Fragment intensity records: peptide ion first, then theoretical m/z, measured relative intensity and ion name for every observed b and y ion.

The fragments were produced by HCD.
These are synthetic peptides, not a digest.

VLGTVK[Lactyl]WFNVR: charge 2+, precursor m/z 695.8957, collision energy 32
175.119 559 y1
213.160 275 b2
270.181 142 b3
274.187 99 y2
371.229 86 b4
388.230 332 y3
510.785 77 y7++
535.299 767 y4
561.309 153 y8++
721.378 999 y5
921.494 971 y6
1020.562 176 y7
1121.610 195 y8
1178.632 633 y9

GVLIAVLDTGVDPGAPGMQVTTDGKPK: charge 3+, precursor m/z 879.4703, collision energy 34
147.113 57 y1
157.097 205 b2
244.166 340 y2
270.181 825 b3
383.265 140 b4
429.282 169 y4
454.302 261 b5
544.309 37 y5
553.371 138 b6
629.827 353 y12++
645.357 76 y6
665.345 54 y13++
666.455 37 b7
693.856 23 y14++
742.382 397 y15++
746.404 197 y7
799.896 64 y16++
845.473 136 y8
973.531 92 y9
1161.593 61 y11
1258.646 999 y12
1329.683 73 y13
1386.705 118 y14
1483.757 628 y15
1598.784 109 y16

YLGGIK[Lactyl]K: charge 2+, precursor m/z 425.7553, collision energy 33
147.113 275 y1
277.155 131 b2
347.229 737 y2
460.313 293 y3
517.334 90 y4
574.356 999 y5
687.440 221 y6

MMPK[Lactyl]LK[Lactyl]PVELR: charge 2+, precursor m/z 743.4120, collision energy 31
175.119 135 y1
263.088 86 b2
288.203 131 y2
360.141 6 b3
407.245 16 y6++
417.246 30 y3
437.232 11 b6++
463.787 1 y7++
516.314 7 y4
560.257 32 b4
563.845 39 y8++
612.372 999 y9++
613.367 366 y5
673.341 9 b5
677.892 13 y10++
813.483 195 y6
873.457 18 b6
926.567 281 y7
1126.683 47 y8
1198.621 10 b9
1223.736 357 y9
1354.776 1 y10

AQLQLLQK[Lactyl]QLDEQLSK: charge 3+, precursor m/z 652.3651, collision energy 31
147.113 657 y1
200.103 881 b2
234.145 778 y2
313.187 416 b3
347.229 612 y3
416.724 93 y7++
441.246 318 b4
475.287 116 y4
480.753 43 y8++
554.330 426 b5
562.327 75 b9++
580.812 52 y9++
604.330 305 y5
667.414 288 b6
676.383 27 b11++
701.383 53 y11++
719.357 999 y6
795.472 201 b7
832.441 662 y7
861.475 22 b14++
942.525 15 y15++
960.500 421 y8
995.588 130 b8
1123.647 61 b9
1160.616 287 y9
1288.674 40 y10
1351.758 24 b11
1401.758 155 y11
1480.801 21 b12

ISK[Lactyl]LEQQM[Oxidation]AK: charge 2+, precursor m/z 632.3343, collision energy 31
147.113 999 y1
201.123 283 b2
218.150 97 y2
322.187 148 b5++
365.185 177 y3
386.216 14 b6++
401.239 313 b3
432.218 60 y7++
493.244 223 y4
514.324 32 b4
532.276 253 y8++
575.792 96 y9++
621.302 200 y5
643.366 22 b5
750.345 576 y6
771.425 32 b6
863.429 495 y7
1063.545 84 y8
1150.577 72 y9

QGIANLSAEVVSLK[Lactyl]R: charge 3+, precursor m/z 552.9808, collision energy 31
175.119 556 y1
186.087 205 b2
288.179 57 y4++
299.171 144 b3
337.713 132 y5++
370.208 62 b4
375.235 279 y2
387.248 71 y6++
484.251 169 b5
488.319 337 y3
575.351 999 y4
597.336 91 b6
644.367 35 y11++
674.420 787 y5
684.367 54 b7
755.405 110 b8
773.488 234 y6
884.447 249 b9
902.531 139 y7
973.568 168 y8
983.516 14 b10
1060.600 29 y9

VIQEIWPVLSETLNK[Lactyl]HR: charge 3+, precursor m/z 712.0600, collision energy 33
175.119 255 y1
213.160 264 b2
312.178 148 y2
341.218 253 b3
470.261 188 b4
512.294 96 y3
528.775 67 y8++
585.317 176 y9++
626.337 257 y4
634.852 77 y10++
683.378 792 y11++
739.421 185 y5
769.424 50 b6
776.418 359 y12++
840.469 330 y6
969.511 252 y7
1056.543 751 y8
1169.627 603 y9
1268.696 164 y10
1365.749 999 y11
1551.828 100 y12

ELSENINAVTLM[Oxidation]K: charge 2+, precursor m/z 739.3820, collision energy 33
147.113 999 y1
243.134 443 b2
294.148 710 y2
330.166 148 b3
407.232 228 y3
508.280 793 y4
607.348 395 y5
678.385 359 y6
792.428 680 y7
905.512 246 y8
1019.555 336 y9
1235.630 396 y11

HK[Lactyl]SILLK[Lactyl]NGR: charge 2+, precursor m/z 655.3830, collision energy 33
175.119 162 y1
232.140 31 y2
338.182 641 b2
346.183 55 y3
425.214 60 b3
538.298 44 b4
546.299 102 y4
651.382 36 b5
659.383 157 y5
772.468 186 y6
885.552 152 y7
972.584 999 y8
1172.700 394 y9